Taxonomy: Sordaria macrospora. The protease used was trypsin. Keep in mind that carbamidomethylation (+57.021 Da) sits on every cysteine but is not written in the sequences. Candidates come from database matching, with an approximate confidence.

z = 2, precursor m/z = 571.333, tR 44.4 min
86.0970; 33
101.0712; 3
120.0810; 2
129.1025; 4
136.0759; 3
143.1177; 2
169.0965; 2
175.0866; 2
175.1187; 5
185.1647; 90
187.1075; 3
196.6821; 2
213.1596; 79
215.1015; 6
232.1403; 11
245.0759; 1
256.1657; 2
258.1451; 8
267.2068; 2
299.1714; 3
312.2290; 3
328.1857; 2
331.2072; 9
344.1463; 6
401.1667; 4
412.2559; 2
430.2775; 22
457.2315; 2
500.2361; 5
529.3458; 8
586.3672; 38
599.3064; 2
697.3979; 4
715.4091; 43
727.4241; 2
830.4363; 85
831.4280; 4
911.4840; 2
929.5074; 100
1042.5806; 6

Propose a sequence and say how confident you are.
* VLVDEGVVVGR, probability 0.99

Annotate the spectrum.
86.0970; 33 immonium L/I
101.0712; 3 ?
120.0810; 2 ?
129.1025; 4 ?
136.0759; 3 ?
143.1177; 2 ?
169.0965; 2 ?
175.0866; 2 ?
175.1187; 5 y(1)
185.1647; 90 a(2)
187.1075; 3 internal-VD-CO
196.6821; 2 ?
213.1596; 79 b(2)
215.1015; 6 internal-VD
232.1403; 11 y(2)
245.0759; 1 internal-DE
256.1657; 2 internal-GVV
258.1451; 8 ?
267.2068; 2 ?
299.1714; 3 ?
312.2290; 3 b(3)
328.1857; 2 internal-LVD
331.2072; 9 y(3)
344.1463; 6 internal-VDE
401.1667; 4 internal-VDEG
412.2559; 2 ?
430.2775; 22 y(4)
457.2315; 2 internal-LVDE
500.2361; 5 ?
529.3458; 8 y(5)
586.3672; 38 y(6)
599.3064; 2 ?
697.3979; 4 y(7)-H2O
715.4091; 43 y(7)
727.4241; 2 ?
830.4363; 85 y(8)
831.4280; 4 ?
911.4840; 2 ?
929.5074; 100 y(9)
1042.5806; 6 y(10)

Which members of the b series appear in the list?
b2 and b3.

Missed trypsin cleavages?
None.

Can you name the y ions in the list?
y1, y2, y3, y4, y5, y6, y7, y8, y9 and y10.